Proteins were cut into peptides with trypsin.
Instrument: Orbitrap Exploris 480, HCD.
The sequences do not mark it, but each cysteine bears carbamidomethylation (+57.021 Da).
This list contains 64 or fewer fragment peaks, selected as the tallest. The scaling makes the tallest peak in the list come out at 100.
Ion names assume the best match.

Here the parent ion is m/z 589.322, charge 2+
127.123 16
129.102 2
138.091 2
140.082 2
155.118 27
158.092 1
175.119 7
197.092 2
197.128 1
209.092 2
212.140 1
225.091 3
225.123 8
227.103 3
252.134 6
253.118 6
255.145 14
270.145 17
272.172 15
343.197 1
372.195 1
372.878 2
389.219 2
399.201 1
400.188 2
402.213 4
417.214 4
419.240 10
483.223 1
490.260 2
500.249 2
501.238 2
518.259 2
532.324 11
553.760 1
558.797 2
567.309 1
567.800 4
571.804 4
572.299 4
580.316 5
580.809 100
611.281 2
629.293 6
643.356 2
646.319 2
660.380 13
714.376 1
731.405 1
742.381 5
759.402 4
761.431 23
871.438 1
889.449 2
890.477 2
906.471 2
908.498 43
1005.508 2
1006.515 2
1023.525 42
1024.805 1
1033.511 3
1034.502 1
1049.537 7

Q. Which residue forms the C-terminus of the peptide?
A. R, that is, arginine.

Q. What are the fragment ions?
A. y1 at 175.12 | y2 at 272.17 | y3 at 419.24 | y4 at 532.32 | y5 at 660.38 | y6 at 761.43 | y7 at 908.50 | y8 at 1023.53 | b1 at 155.12 | b2 at 270.15 | b3 at 417.21 | b4 at 518.26 | b5 at 646.32 | b6 at 759.40 | b7 at 906.47 | y1-NH3 at 158.09 | y2-NH3 at 255.15 | y3-NH3 at 402.21 | y5-NH3 at 643.36 | y8-H2O at 1005.51 | b2-H2O at 252.13 | b2-NH3 at 253.12 | b3-H2O at 399.20 | b3-NH3 at 400.19 | b4-H2O at 500.25 | b4-NH3 at 501.24 | b5-NH3 at 629.29 | b6-NH3 at 742.38 | b7-NH3 at 889.45 | a1 at 127.12 | a3 at 389.22 | a6 at 731.41 | parent-H2O^2 at 580.32 | parent-NH3^2 at 580.81 | internal-TQL at 343.20

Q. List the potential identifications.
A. (+26.02)-KDFTQLFPR - 0.90

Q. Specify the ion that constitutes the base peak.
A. That's parent-NH3^2 at m/z 580.809, in other words the whole peptide after loss of ammonia.

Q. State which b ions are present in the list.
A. b1, b2, b3, b4, b5, b6 and b7.

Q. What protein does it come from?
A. Mitogen-activated protein kinase 13 (MAPK13, O15264), residues 268 to 276.

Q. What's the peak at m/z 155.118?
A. m/z: 155.118 | Ion: b1 | Description: the first residue (K), charge 1+